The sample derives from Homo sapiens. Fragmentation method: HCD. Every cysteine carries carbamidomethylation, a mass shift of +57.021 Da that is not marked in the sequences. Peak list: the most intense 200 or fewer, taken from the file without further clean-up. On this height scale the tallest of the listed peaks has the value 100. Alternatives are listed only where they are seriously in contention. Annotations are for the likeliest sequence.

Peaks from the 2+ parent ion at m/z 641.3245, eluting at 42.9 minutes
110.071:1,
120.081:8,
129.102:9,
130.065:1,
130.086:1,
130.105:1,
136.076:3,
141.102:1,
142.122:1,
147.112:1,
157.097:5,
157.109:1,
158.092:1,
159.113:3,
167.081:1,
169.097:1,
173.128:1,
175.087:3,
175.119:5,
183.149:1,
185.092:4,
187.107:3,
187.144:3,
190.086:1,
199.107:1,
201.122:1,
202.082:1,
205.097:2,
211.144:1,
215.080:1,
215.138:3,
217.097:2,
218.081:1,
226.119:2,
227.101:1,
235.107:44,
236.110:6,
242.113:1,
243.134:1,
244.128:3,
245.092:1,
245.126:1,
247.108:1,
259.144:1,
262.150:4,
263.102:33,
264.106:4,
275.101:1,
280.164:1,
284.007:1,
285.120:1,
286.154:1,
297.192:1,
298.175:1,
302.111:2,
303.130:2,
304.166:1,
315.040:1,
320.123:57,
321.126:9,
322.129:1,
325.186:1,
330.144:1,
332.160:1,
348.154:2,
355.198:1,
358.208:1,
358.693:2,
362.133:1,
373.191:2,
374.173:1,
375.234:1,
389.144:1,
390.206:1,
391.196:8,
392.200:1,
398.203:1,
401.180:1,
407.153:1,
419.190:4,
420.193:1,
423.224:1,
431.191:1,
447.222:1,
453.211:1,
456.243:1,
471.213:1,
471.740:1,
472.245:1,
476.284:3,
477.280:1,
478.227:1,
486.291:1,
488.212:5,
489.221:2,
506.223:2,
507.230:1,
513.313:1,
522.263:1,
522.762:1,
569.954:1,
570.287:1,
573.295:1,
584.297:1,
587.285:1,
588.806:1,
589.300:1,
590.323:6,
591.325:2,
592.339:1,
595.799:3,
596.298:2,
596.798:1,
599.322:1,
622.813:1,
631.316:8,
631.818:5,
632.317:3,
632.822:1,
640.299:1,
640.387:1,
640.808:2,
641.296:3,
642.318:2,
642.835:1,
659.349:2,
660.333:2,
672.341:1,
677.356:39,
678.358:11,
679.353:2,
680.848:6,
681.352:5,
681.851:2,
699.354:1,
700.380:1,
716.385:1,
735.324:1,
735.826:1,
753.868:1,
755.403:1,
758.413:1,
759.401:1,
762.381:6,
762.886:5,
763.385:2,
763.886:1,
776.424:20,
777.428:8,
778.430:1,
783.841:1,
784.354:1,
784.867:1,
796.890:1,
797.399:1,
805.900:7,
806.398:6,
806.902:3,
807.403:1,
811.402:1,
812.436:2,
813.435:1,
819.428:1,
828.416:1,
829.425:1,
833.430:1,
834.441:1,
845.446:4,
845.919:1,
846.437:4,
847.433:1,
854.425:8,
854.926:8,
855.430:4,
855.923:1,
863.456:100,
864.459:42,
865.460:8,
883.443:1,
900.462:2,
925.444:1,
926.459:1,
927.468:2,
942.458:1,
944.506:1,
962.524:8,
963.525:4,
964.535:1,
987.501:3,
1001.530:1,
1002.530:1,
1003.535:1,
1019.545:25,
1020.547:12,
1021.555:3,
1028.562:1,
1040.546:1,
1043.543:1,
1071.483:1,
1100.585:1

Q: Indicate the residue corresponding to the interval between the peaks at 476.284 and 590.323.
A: That is a gap of 114.039, so it matches asparagine (N) (residue mass 114.043).

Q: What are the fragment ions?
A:
y1 +R 175.119
y2 +S 262.150
y3 +I 375.234
y4 +T 476.284
y5 +N 590.323
y6 +S 677.356
y7 +V 776.424
y8 +S 863.456
y9 +V 962.524
y10 +G 1019.545
b2 +DF 263.102
b3 +G 320.123
b4 +V 419.190
b5 +S 506.223
y1-H2O 157.109
y1-NH3 158.092
y2-NH3 245.126
y3-NH3 358.208
y5-NH3 573.295
y6-H2O 659.349
y6-NH3 660.333
y7-H2O 758.413
y7-NH3 759.401
y8-H2O 845.446
y8-NH3 846.437
y8-H2O 2+ 423.224
y9-H2O 944.506
y10-H2O 1001.530
b2-H2O 245.092
b3-H2O 302.111
b4-H2O 401.180
b5-H2O 488.212
b6-H2O 587.285
a2 235.107
a4 391.196
a5 478.227
internal GV-CO 129.102
internal GV 157.097
internal VS-CO 159.113
internal VS-H2O 169.097
internal IS-CO 173.128
internal VS 187.107
internal TI-CO 187.144
internal IS 201.122
internal SN 202.082
internal FG 205.097
internal TI 215.138
internal GVS-H2O 226.119
internal GVS 244.128
internal SNT-H2O 285.120
internal SNT 303.130
internal FGV 304.166
immonium F 120.081
internal GV-CO 13C 130.105
a2 13C 236.110
b2 13C 264.106
b3 13C 321.126
b3 13C2 322.129
a4 13C 392.200
b4 13C 420.193
b5 13C 507.230
y5 13C 591.325
y6 13C 678.358
y7 13C 777.428
y7 13C2 778.430
y8-NH3 13C 847.433
y8 13C 864.459
y8 13C2 865.460
y9 13C 963.525
y9 13C2 964.535
y10-H2O 13C 1002.530
y10-H2O 13C2 1003.535
y10 13C 1020.547
y10 13C2 1021.555

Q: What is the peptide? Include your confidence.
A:
1) DFGVSVSNTISR: very strong

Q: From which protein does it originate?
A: Exostosin-2 (EXT2, Q93063), residues 117 to 128.